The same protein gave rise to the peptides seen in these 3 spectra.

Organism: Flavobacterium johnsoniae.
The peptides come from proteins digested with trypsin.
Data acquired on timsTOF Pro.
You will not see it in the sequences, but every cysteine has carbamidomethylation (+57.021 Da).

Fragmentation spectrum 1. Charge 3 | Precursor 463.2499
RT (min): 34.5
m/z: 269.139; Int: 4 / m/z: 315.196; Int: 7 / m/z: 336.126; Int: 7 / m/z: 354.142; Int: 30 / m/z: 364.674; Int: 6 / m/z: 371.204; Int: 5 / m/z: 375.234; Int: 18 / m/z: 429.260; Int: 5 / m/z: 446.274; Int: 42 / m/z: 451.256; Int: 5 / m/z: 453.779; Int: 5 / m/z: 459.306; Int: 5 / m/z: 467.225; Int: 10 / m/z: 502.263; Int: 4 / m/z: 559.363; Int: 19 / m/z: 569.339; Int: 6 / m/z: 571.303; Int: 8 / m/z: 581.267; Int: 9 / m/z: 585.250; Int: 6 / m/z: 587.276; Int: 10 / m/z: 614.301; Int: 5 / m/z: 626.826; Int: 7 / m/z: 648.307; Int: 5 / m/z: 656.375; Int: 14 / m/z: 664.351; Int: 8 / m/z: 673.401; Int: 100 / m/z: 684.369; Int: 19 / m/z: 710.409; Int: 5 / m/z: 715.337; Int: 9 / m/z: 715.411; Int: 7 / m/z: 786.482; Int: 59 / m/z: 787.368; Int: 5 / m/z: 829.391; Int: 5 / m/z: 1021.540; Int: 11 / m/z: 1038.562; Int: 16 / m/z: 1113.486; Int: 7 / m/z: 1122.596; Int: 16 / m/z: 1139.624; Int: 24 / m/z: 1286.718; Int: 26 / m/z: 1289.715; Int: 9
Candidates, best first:
* TFTDHINIASIR, probability 99%
Peak assignments: 375.234 y_3; 446.274 y_4; 559.363 y_5; 673.401 y_6; 786.482 y_7; 1038.562 y_9; 1139.624 y_10; 715.337 b_6; 829.391 b_7; 656.375 y_6-NH3; 1021.540 y_9-NH3; 1122.596 y_10-NH3; 354.142 int(TDH); 467.225 int(TDHI)

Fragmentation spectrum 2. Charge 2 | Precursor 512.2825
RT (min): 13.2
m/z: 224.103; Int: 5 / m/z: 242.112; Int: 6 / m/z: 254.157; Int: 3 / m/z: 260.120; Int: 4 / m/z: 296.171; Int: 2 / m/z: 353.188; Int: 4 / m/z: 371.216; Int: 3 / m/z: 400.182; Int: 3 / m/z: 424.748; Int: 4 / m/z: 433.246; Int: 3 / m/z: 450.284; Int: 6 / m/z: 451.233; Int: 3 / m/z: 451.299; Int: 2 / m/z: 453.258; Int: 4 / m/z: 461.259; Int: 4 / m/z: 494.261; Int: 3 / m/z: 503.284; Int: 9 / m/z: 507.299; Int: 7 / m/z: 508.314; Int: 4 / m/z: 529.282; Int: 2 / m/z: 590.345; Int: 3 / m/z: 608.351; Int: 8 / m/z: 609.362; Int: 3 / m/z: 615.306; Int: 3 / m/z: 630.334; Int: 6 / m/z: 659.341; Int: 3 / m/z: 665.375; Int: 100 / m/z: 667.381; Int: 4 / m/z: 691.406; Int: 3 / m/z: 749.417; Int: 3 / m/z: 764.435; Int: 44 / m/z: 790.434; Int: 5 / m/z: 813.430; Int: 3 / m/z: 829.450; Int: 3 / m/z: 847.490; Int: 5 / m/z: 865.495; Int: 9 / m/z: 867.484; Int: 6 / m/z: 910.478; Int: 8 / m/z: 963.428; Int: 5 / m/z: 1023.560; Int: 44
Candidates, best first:
* GTTVGTGFKR, probability 99%
Peak assignments: 450.284 y_3; 507.299 y_4; 608.351 y_5; 665.375 y_6; 764.435 y_7; 865.495 y_8; 433.246 y_8^2; 260.120 b_3; 590.345 y_5-H2O; 296.171 y_5-NH3^2; 847.490 y_8-H2O; 242.112 b_3-H2O; 503.284 p-H2O^2; 1023.560 p

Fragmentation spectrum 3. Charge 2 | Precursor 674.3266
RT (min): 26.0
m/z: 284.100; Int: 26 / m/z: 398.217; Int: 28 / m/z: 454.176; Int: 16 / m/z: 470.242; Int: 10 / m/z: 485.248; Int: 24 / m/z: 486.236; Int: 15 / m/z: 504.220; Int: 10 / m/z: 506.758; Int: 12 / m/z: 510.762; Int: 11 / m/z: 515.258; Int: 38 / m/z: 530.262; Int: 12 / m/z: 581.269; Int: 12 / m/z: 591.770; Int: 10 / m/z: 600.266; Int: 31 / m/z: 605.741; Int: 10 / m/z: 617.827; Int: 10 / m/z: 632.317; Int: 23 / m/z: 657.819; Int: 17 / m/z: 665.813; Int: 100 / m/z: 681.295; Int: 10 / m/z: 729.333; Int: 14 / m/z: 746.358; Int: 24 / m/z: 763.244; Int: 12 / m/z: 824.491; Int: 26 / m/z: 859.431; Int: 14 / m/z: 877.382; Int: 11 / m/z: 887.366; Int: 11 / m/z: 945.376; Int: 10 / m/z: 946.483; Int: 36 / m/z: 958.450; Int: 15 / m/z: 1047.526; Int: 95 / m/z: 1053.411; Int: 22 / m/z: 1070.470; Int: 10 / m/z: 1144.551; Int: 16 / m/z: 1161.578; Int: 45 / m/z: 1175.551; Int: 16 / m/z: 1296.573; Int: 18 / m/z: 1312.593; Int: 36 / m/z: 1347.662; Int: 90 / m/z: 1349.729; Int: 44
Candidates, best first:
* WNTSINFSHNK, probability 99%
Peak assignments: 398.217 y_3; 485.248 y_4; 632.317 y_5; 746.358 y_6; 859.431 y_7; 946.483 y_8; 1047.526 y_9; 1161.578 y_10; 729.333 y_6-NH3; 515.258 y_9-H2O^2; 1144.551 y_10-NH3; 284.100 b_2-NH3; 1070.470 b_9-NH3; 665.813 p-NH3^2

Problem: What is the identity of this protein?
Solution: TonB-linked outer membrane protein, SusC/RagA family (SAMN05444388_102201, A0A1M5IPM4).

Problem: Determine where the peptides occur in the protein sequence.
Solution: GTTVGTGFKR (392-401), WNTSINFSHNK (836-846), TFTDHINIASIR (1055-1066).

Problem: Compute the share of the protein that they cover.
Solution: They cover 3% of the protein, 33 of its 1110 residues.